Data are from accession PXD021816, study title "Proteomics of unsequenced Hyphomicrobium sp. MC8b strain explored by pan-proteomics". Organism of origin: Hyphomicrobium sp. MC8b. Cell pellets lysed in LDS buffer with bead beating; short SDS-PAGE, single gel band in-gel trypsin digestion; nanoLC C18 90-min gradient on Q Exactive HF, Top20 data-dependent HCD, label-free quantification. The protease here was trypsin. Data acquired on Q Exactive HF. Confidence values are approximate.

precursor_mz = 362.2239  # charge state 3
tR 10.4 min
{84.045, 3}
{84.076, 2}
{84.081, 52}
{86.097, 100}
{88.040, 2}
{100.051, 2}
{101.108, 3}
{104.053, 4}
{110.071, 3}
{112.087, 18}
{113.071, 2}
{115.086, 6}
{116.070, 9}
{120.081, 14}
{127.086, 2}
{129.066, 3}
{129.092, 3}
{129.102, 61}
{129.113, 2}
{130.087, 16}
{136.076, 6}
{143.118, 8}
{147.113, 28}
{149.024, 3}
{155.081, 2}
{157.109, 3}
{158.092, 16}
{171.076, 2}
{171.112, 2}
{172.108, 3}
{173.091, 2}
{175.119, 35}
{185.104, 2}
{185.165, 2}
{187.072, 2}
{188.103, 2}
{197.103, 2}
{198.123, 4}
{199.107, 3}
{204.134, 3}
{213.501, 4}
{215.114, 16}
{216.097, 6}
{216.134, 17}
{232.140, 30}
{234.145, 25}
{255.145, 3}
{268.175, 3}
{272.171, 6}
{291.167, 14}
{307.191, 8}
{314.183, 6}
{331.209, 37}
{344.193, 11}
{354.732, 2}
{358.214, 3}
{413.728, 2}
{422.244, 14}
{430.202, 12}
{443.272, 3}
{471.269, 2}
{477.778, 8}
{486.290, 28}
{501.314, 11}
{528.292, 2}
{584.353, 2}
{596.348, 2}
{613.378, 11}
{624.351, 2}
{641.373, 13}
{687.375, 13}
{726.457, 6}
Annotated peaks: 86.097 = imm. L/I, 84.081 = imm. K-NH3, 331.209 = y3, 175.119 = y1, 232.140 = y2, 486.290 = y9++, 112.087 = imm. R-NH3, 215.114 = y2-NH3, 158.092 = y1-NH3, 422.244 = y8++, 687.375 = y7, 641.373 = b6, 501.314 = y5, 344.193 = y7++, 613.378 = a6, 477.778 = y9-NH3++, 143.118 = int(GL-CO), 314.183 = y3-NH3, 84.045 = imm. E-H2O, 101.108 = imm. K, 157.109 = y1-H2O, 471.269 = int(KRGE), 129.113 = imm. R, 624.351 = b6-NH3, 584.353 = b5, 187.072 = int(GE), 413.728 = y8-NH3++, 171.112 = int(GL)
Interpretation: LKRGEGLVGR
Reliability: 0.99
Other possibilities: n/a
Modified residues: none
Chemical formula: C46H85N17O13
Calculated monoisotopic mass: 1083.6513 Da
Precursor error: -1.3 ppm
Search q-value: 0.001
Protein match: phosphoenolpyruvate--protein phosphotransferase (SAMN04488557_3643, A0A1I7NUA9)
Protein positions: 83-92
Neutral mass: 1083.650 Da
Order not fixed by the main ion series: G4-E5